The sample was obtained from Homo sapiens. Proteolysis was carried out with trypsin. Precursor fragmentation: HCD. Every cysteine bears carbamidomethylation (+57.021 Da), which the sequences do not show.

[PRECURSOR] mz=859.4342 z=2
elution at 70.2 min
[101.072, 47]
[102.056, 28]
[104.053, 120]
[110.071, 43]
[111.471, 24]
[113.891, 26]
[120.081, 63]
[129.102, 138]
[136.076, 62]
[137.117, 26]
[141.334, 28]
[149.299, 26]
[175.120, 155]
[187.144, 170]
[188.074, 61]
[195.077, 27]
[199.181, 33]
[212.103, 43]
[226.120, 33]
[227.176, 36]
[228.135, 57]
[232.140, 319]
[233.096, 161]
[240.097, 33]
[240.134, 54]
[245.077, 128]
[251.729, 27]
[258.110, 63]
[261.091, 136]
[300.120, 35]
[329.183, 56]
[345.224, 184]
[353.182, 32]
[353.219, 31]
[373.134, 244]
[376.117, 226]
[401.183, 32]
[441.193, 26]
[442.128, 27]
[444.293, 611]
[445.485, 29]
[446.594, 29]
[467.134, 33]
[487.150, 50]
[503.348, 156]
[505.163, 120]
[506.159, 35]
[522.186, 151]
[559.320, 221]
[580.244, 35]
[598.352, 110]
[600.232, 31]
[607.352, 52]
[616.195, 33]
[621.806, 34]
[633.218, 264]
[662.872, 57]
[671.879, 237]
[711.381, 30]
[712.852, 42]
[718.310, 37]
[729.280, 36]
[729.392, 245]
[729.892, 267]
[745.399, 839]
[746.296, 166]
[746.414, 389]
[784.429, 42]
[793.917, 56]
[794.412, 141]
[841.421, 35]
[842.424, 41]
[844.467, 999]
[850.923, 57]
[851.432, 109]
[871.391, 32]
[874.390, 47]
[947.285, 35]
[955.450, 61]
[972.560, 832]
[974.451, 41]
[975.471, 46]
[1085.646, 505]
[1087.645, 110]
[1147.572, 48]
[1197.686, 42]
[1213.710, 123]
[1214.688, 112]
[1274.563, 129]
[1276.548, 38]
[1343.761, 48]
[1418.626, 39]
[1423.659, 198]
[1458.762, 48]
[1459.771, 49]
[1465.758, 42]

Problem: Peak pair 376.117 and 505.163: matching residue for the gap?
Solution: That is a gap of 129.046, so it matches glutamate (E) (residue mass 129.043).

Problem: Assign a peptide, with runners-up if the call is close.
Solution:
* MEDEQLKVWDVIGR | confident

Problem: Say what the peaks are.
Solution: 101.072 (Q immonium), 102.056 (E immonium), 104.053 (M immonium), 175.120 (y(1)), 232.140 (y(2)), 233.096 (a(2)), 240.097 (int(EQ-H2O)), 245.077 (int(ED)), 258.110 (int(EQ)), 261.091 (b(2)), 345.224 (y(3)), 373.134 (int(DEQ)), 376.117 (b(3)), 401.183 (int(VWD)), 444.293 (y(4)), 487.150 (b(4)-H2O), 505.163 (b(4)), 559.320 (y(5)), 598.352 (y(10)-H2O^2+), 607.352 (y(10)^2+), 616.195 (b(5)-NH3), 633.218 (b(5)), 662.872 (y(11)-H2O^2+), 671.879 (y(11)^2+), 718.310 (a(6)), 729.280 (b(6)-NH3), 729.392 (y(12)^2+), 729.892 (y(12)^2+ isotope), 745.399 (y(6)), 746.296 (b(6)), 793.917 (y(13)^2+), 844.467 (y(7)), 850.923 (parent-NH3^2+), 851.432 (parent-NH3^2+ isotope), 874.390 (b(7)), 955.450 (b(8)-H2O), 972.560 (y(8)), 1085.646 (y(9)), 1213.710 (y(10)), 1274.563 (b(10))